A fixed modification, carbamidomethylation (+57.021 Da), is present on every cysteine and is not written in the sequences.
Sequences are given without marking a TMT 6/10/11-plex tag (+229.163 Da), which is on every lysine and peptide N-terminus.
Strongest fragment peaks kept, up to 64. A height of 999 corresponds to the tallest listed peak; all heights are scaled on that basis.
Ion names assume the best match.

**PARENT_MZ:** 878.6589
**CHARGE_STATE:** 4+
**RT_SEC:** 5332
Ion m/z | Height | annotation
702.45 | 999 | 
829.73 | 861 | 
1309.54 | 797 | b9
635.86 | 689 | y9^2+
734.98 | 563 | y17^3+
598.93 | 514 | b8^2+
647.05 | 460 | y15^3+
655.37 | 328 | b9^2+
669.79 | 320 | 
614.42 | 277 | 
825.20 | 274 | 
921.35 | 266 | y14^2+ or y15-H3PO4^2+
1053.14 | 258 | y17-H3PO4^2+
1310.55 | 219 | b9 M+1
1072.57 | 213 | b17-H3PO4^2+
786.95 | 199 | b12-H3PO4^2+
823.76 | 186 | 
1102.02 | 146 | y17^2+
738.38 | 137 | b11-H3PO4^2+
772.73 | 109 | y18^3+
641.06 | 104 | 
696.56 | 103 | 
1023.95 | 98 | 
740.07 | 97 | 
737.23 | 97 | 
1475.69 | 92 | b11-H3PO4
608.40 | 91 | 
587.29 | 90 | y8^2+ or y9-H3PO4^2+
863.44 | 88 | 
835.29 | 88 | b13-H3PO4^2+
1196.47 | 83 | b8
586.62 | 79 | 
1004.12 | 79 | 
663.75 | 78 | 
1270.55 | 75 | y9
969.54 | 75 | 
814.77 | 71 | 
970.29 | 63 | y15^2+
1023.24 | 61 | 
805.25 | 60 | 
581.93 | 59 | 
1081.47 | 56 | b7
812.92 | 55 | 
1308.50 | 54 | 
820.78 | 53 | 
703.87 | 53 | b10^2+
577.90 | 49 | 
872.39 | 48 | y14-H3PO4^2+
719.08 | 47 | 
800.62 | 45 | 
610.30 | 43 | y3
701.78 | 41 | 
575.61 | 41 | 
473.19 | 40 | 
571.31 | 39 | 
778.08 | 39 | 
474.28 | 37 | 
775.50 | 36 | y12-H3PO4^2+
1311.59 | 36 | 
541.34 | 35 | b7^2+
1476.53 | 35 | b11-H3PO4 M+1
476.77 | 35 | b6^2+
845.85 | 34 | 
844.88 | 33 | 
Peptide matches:
#1 EVHDELEDLPS[Phospho]PPPPLS[Phospho]PPPTTS[Phospho]PHK - probable, 85%
#2 EVHDELEDLPS[Phospho]PPPPLS[Phospho]PPPTT[Phospho]SPHK - outside chance, 5%
#3 EVHDELEDLPS[Phospho]PPPPLS[Phospho]PPPT[Phospho]TSPHK - outside chance, 5%
Positional isomers that this scan does not fully resolve.
Mods: phosphorylation on S11, phosphorylation on S17 and phosphorylation on S23
Calculated monoisotopic mass: 3510.6168 Da
Precursor error: -2.9 ppm
Share of listed intensity explained: 54%
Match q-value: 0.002

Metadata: Organism of origin: Homo sapiens. Sample details: strain: HEK293T; material: cells; extract: phosphopeptide enrichment (Fe-NTA); fraction: 4. Enzymatic digestion was performed using trypsin. Fragmentation by CID; spectra measured on Orbitrap Fusion Lumos. Fragment m/z values are accurate only to about 0.5.